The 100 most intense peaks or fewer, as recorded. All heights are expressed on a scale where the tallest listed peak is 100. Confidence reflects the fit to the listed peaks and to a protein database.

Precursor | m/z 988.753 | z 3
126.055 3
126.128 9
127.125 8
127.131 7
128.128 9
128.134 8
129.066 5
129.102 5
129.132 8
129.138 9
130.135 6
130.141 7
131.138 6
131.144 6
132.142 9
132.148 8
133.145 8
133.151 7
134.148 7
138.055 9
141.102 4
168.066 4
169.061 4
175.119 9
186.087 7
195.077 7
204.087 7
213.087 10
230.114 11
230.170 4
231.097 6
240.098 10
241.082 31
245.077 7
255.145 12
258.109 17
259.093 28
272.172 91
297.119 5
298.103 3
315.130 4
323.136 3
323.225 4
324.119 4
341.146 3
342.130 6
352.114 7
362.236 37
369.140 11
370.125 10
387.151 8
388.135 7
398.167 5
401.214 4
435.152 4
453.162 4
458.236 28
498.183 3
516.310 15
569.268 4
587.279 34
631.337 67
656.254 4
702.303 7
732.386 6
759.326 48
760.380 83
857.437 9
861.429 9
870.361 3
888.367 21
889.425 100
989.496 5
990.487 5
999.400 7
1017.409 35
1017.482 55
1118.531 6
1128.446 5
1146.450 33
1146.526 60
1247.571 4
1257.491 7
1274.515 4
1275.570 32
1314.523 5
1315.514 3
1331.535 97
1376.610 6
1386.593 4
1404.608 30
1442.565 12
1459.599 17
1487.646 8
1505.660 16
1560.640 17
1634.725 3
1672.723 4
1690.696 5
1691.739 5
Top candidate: [TMTpro]-GPGDEEQEEETQGQEEEGDEGEPR
Confidence: firm
PTMs: a TMTpro tag on the N-terminus
Molecular formula: C111[13C]7H179N31[15N]2O56
Theoretical neutral mass: 2963.2349 Da
From protein: E3 ubiquitin-protein ligase RNF167 (Rnf167, Q5XIL0)
Protein positions: 278-301
Taxon: Rattus norvegicus
Residues the ladder does not order: P2-G3
Identified fragments: 175.12 = y(1); 272.17 = y(2); 401.21 = y(3); 458.24 = y(4); 587.28 = y(5); 702.30 = y(6); 759.33 = y(7); 888.37 = y(8); 1017.41 = y(9); 1146.45 = y(10); 1274.52 = y(11); 1331.54 = y(12); 1459.60 = y(13); 1560.64 = y(14); 362.24 = b(1); 516.31 = b(3); 631.34 = b(4); 760.38 = b(5); 889.43 = b(6); 1017.48 = b(7); 1146.53 = b(8); 1275.57 = b(9); 1404.61 = b(10); 1505.66 = b(11); 255.15 = y(2)-NH3; 569.27 = y(5)-H2O; 870.36 = y(8)-H2O; 999.40 = y(9)-H2O; 1128.45 = y(10)-H2O; 1257.49 = y(11)-NH3; 1442.57 = y(13)-NH3; 1386.59 = b(10)-H2O; 1487.65 = b(11)-H2O; 1672.72 = b(13)-H2O; 732.39 = a(5); 861.43 = a(6); 1118.53 = a(8); 1247.57 = a(9); 1376.61 = a(10); 186.09 = int. QG; 213.09 = int. ET-H2O; 230.11 = int. TQ; 231.10 = int. ET; 240.10 = int. EQ-H2O; 241.08 = int. EE-H2O; 245.08 = int. DE; 258.11 = int. EQ; 259.09 = int. EE; 297.12 = int. GQE-H2O; 315.13 = int. GQE; 369.14 = int. EEQ-H2O; 370.13 = int. EEE-H2O; 387.15 = int. EEQ; 388.14 = int. EEE; 656.25 = int. PGDEEQ; 126.13 = reporter ion; 127.13 = reporter ion; 127.13 = reporter ion; 128.13 = reporter ion; 128.13 = reporter ion; 129.13 = reporter ion; 129.14 = reporter ion; 130.14 = reporter ion; 130.14 = reporter ion; 131.14 = reporter ion; 131.14 = reporter ion; 132.14 = reporter ion; 132.15 = reporter ion; 133.15 = reporter ion; 133.15 = reporter ion; 134.15 = reporter ion

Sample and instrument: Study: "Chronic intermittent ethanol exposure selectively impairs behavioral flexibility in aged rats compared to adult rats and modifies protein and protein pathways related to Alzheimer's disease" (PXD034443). Species of origin: Rattus norvegicus. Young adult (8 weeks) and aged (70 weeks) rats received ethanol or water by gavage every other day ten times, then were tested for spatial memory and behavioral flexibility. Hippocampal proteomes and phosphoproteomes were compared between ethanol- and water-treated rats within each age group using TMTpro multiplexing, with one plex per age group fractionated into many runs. Protease for the digest: trypsin. Note that the instrument was Q Exactive HF.